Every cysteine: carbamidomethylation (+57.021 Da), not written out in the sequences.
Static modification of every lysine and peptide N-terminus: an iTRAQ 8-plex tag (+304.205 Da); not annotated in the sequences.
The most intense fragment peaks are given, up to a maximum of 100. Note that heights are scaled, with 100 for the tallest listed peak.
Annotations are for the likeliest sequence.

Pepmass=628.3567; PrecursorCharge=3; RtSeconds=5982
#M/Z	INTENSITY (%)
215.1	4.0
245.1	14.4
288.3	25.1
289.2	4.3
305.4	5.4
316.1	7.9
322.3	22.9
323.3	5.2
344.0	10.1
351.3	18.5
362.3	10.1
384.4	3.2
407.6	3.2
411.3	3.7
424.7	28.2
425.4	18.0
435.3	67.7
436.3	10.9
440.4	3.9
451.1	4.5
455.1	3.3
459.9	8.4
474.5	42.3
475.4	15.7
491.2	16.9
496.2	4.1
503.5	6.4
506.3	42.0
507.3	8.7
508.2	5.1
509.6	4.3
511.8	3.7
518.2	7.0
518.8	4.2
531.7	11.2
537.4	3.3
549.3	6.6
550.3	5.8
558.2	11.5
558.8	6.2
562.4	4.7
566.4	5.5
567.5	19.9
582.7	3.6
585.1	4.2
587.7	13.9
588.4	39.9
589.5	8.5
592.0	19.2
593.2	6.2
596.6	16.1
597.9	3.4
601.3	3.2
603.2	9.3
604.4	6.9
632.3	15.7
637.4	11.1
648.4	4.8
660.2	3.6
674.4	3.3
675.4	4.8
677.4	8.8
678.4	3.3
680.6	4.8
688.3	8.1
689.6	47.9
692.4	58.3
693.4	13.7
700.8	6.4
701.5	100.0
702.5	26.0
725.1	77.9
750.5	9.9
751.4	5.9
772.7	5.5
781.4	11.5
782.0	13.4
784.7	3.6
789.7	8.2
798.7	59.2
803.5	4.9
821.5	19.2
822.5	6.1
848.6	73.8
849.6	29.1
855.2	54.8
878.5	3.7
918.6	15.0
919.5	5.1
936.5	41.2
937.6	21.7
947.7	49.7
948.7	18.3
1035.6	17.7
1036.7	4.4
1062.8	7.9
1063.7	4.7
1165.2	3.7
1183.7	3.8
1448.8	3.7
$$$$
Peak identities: 288.3 y2, 435.3 y3, 506.3 y4, 692.4 y6, 821.5 y7, 411.3 y7^2+, 936.5 y8, 1035.6 y9, 592.0 y10^2+, 648.4 y11^2+, 362.3 b1, 588.4 b3, 701.5 b4, 351.3 b4^2+, 848.6 b5, 947.7 b6, 474.5 b6^2+, 1062.8 b7, 531.7 b7^2+, 596.6 b8^2+, 632.3 b9^2+, 689.6 b10^2+, 1448.8 b11, 725.1 b11^2+, 798.7 b12^2+, 855.2 b13^2+, 674.4 y6-18, 675.4 y6-17, 803.5 y7-18, 459.9 y8-18^2+, 789.7 b12-18^2+, 436.3 y3 isotope, 507.3 y4 isotope, 589.5 b3 isotope, 693.4 y6 isotope, 702.5 b4 isotope, 822.5 y7 isotope, 849.6 b5 isotope, 937.6 y8 isotope, 948.7 b6 isotope, 1036.7 y9 isotope, 1063.7 b7 isotope
Candidate: GLLLFVDEADAFLR (99%)
Molecular formula: C81[13C]7H139N20[15N]O24
Theoretical neutral mass: 1882.0507 Da
Precursor mass error: -1.3 ppm
Share of listed intensity explained: 71%
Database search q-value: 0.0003
Protein match: ATPase family AAA domain-containing protein 3A (Atad3a, Q3KRE0)
Precursor neutral mass: 1882.048 Da
Order not fixed by the main ion series: none

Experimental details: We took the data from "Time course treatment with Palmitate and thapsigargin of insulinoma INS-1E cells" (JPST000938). The sample analysed here came from Rattus rattus. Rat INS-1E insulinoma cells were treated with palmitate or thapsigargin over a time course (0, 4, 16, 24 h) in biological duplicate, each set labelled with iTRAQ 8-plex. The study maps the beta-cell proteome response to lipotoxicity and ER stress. Recorded for this sample: material: INS-1E insulinoma cells; strain: INS-1E. Enzymatic digestion was performed using trypsin. Tandem mass spectra were obtained on LTQ Orbitrap Velos by means of CID fragmentation. Fragment m/z values are accurate only to about 0.5.